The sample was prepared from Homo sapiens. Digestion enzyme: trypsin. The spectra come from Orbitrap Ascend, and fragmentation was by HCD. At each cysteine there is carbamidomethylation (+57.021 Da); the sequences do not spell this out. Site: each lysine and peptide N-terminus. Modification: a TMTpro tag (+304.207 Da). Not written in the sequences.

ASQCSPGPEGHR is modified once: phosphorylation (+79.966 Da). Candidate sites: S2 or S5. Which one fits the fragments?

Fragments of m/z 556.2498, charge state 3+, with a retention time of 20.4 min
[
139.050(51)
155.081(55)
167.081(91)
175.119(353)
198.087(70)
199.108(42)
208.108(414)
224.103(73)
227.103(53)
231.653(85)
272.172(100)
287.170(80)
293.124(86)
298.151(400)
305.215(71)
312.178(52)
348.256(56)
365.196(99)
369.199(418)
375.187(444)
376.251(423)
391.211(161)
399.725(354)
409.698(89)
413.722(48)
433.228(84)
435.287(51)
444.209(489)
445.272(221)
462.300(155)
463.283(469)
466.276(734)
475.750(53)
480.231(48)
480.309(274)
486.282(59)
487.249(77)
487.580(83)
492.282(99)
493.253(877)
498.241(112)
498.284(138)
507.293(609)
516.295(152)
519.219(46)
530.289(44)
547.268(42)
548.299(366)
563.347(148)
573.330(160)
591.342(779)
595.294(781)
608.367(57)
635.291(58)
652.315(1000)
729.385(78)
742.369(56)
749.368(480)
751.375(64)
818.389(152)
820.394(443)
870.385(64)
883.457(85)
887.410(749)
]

Supporting ion data: b(2)+ at 463.283, b(3)+ at 591.342 and b(4)+ at 751.375. Fit: S5, not S2. Answer: S5 (ASQCS(ph)PGPEGHR).

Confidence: very high
Fragment matches:
  155.081 int. PG
  175.119 y(1)+
  199.108 int. PE-CO
  227.103 int. PE
  298.151 y(5)++
  305.215 tag ion
  312.178 y(2)+
  348.256 a(1)+
  369.199 y(3)+
  375.187 y(7)++
  376.251 b(1)+
  409.698 y(8)-H3PO4++
  435.287 a(2)+
  445.272 b(2)-H2O+
  463.283 b(2)+
  480.231 y(4)-H2O+
  498.241 y(4)+
  563.347 a(3)+
  573.330 b(3)-H2O+
  591.342 b(3)+
  595.294 y(5)+
  635.291 y(6)-NH3+
  652.315 y(6)+
  749.368 y(7)+
  751.375 b(4)+
  818.389 y(8)-H3PO4+
  820.394 b(5)-H3PO4+